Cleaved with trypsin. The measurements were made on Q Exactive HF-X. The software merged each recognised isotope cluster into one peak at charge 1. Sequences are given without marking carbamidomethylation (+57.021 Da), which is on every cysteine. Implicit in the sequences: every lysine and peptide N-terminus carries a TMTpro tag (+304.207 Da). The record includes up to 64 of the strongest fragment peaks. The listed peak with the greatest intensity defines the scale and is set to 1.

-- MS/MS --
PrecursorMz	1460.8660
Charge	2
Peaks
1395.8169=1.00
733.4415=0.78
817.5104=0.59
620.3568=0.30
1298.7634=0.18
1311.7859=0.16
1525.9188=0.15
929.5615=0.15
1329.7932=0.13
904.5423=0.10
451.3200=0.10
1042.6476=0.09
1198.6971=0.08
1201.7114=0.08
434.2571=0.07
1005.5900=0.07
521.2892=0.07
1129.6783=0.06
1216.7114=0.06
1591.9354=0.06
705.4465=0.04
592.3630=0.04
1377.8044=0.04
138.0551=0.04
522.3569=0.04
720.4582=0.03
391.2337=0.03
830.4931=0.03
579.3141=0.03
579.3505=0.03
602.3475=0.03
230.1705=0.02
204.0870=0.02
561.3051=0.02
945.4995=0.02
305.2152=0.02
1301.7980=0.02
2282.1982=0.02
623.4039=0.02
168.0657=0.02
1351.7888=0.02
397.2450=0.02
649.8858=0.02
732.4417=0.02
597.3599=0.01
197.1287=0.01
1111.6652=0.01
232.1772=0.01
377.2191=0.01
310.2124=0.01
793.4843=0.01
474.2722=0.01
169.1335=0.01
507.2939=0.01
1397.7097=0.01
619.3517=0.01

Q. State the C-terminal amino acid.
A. Lysine, symbol K.

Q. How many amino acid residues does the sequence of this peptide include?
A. 23 residues in total.

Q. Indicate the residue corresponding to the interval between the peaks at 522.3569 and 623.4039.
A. Measured gap 101.0470 versus residue mass 101.0477: a match to threonine (T).

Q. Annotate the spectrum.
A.
451.32: y1 +K
522.36: y2 +A
623.40: y3 +T
720.46: y4 +P
817.51: y5 +P
904.54: y6 +S
1005.59: y7 +T
1201.71: y9 +PV
1298.76: y10 +P
1395.82: y11 +P
1591.94: y13 +PV
434.26: b1 +E
521.29: b2 +S
620.36: b3 +V
733.44: b4 +I
830.49: b5 +P
929.56: b6 +V
1042.65: b7 +L
1129.68: b8 +S
1216.71: b9 +S
1329.79: b10 +L
1525.92: b12 +PV
1377.80: y11-H2O
602.35: b3-H2O
1111.67: b8-H2O
1198.70: b9-H2O
1311.79: b10-H2O
592.36: a3
705.45: a4
1301.80: a10
169.13: internal-PV-CO
197.13: internal-PV
310.21: internal-VIP
391.23: internal-PVPP
397.25: internal-SVIP
579.31: internal-PPPVTS
597.36: internal-PVLSSL
305.22: tag ion

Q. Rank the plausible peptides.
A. ESVIPVLSSLPVPPPVTSPPTAK
Probability correct: 99%

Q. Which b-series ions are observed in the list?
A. b1, b2, b3, b4, b5, b6, b7, b8, b9, b10 and b12.

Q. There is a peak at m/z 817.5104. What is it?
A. Ion: y5. m/z: 817.5104. Corresponds to the last 5 residues (PPTAK), charge 1+.

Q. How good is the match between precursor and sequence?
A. The error is -0.3 ppm relative to the theoretical m/z of 1460.8664.